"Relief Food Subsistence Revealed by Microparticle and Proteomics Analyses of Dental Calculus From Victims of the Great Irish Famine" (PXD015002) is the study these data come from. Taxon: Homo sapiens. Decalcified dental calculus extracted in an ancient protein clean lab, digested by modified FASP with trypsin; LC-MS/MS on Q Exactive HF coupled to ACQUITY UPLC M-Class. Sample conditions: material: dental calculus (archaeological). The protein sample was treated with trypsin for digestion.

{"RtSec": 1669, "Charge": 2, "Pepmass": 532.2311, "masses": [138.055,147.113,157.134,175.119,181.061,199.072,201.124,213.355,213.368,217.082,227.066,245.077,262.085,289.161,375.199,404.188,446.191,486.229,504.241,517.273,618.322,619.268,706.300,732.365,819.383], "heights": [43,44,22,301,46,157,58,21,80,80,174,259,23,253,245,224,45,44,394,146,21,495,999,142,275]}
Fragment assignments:
175.119 → y1
201.124 → int LS
217.082 → a2
227.066 → b2-H2O
245.077 → b2
375.199 → y3
486.229 → y4-H2O
504.241 → y4
619.268 → y5
706.300 → y6
819.383 → y7
First choice: EDLSDEAER 99%
Calculated mass: 1062.4465 Da
Explained intensity: 72%
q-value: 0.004
Protein's organism: Homo sapiens
Observed mass: 1062.448 Da
Stretches of unproven order: E1-D2, A7-E8